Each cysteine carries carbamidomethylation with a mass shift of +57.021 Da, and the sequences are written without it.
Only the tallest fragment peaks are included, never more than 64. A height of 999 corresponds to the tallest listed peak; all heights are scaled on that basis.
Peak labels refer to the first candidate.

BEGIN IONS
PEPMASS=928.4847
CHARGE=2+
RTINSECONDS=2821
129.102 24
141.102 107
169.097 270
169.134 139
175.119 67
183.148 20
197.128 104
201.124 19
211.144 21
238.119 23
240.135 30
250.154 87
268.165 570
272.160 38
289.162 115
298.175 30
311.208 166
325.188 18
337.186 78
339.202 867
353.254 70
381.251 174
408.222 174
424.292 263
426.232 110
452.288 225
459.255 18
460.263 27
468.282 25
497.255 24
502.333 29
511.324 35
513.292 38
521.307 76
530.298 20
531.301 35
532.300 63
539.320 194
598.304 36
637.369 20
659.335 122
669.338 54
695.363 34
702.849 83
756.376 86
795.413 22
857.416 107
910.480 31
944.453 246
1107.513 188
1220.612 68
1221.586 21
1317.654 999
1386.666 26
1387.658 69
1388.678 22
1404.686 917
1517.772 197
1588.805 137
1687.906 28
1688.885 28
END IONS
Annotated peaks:
175.119 y1 +R
289.162 y3 +GG
497.255 y5 +AH
598.304 y6 +T
669.338 y7 +A
756.376 y8 +S
857.416 y9 +T
944.453 y10 +S
1107.513 y11 +Y
1220.612 y12 +L
1317.654 y13 +P
659.335 y13 2+
1404.686 y14 +S
702.849 y14 2+
1517.772 y15 +I
1588.805 y16 +A
169.097 b2 +AP
268.165 b3 +V
339.202 b4 +A
452.288 b5 +I
539.320 b6 +S
1386.666 y14-H2O
1387.658 y14-NH3
250.154 b3-H2O
521.307 b6-H2O
141.102 a2
311.208 a4
424.292 a5
511.324 a6
169.134 internal PV-CO
183.148 internal PL-CO
197.128 internal PV
201.124 internal IS
211.144 internal PL
272.160 internal AIS
298.175 internal ISP
381.251 internal PVAI
468.282 internal PVAIS
Sequence: APVAISPLYSTSATAHGGR (99%)
Chemical formula: C81H130N24O26; Calculated mass: 1854.9588 Da; Intensity explained: 88%; Bond coverage: 15 of 18; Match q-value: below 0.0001; Stretches of unproven order: A1-P2, A15-H16

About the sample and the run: Material from Myxococcus xanthus DK 1622 was analysed. Sample details: strain: DK1622 derivative. The enzyme used for digestion was trypsin. The instrument was Q Exactive.